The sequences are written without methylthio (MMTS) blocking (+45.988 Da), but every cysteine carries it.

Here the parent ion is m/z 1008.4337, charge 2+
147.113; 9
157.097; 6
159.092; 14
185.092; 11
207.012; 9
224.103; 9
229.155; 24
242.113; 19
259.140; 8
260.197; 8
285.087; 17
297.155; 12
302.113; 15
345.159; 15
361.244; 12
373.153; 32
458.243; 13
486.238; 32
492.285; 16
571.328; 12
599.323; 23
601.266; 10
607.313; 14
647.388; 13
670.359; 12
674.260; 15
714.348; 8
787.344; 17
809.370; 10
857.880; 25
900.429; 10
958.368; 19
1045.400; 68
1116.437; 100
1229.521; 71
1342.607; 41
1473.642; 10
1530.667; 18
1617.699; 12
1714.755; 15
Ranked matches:
#1 WDPSGMLLASCSDDMTLK: 99%
Modified residues: only the fixed ones; Chemical formula: C84H134N20O29S4; Precursor mass error: +1.0 ppm; Explained intensity: 81%; Organism: Mus musculus; Observed mass: 2014.853 Da
Fragment matches: 147.11 is y(1), 157.10 is internal PS-CO, 159.09 is imm(W), 185.09 is internal PS, 224.10 is internal PSG-H2O, 242.11 is internal PSG, 260.20 is y(2), 302.11 is b(2), 361.24 is y(3), 373.15 is internal PSGM, 486.24 is internal PSGML, 492.29 is y(4), 599.32 is internal PSGMLL, 607.31 is y(5), 674.26 is b(6), 787.34 is b(7), 809.37 is y(7), 857.88 is y(16)++, 900.43 is b(8), 958.37 is y(8), 1045.40 is y(9), 1116.44 is y(10), 1229.52 is y(11), 1342.61 is y(12), 1473.64 is y(13), 1530.67 is y(14), 1617.70 is y(15), 1714.76 is y(16)

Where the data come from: The specimen is from Mus musculus. The proteins underwent trypsin digestion. Method used for fragmentation: HCD.